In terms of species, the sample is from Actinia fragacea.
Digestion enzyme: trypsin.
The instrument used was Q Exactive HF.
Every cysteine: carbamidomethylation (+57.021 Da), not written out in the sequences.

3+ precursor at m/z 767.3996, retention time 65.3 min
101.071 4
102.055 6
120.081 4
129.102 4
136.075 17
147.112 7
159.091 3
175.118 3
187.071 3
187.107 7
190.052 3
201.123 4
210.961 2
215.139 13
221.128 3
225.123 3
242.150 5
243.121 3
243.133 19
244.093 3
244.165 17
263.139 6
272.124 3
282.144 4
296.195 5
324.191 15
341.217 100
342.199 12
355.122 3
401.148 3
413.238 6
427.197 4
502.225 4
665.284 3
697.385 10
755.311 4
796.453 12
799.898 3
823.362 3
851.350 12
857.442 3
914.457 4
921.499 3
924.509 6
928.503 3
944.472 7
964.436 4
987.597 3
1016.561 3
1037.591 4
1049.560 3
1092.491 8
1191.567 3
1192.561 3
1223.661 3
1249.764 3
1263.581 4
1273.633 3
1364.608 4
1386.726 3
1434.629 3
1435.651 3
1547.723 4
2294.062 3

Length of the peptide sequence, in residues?
22 residues in total.

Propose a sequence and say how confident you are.
1. ELVAPPSYGYGELQVGDAIPPK [0.99]

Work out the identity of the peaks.
  101.071 imm. Q
  102.055 a1
  129.102 y1-H2O
  136.075 imm. Y
  147.112 y1
  187.071 internal-GE
  215.139 a2
  225.123 b2-H2O
  242.150 internal-LQ
  243.133 b2
  244.093 internal-GDA
  244.165 y2
  272.124 internal-VGD
  282.144 internal-PPS
  324.191 b3-H2O
  341.217 y3
  342.199 b3
  413.238 b4
  502.225 internal-PPSYG
  697.385 y7
  796.453 y8
  857.442 b8
  914.457 b9
  924.509 y9
  944.472 y18++
  1037.591 y10
  1223.661 y12
  1263.581 b12
  1386.726 y13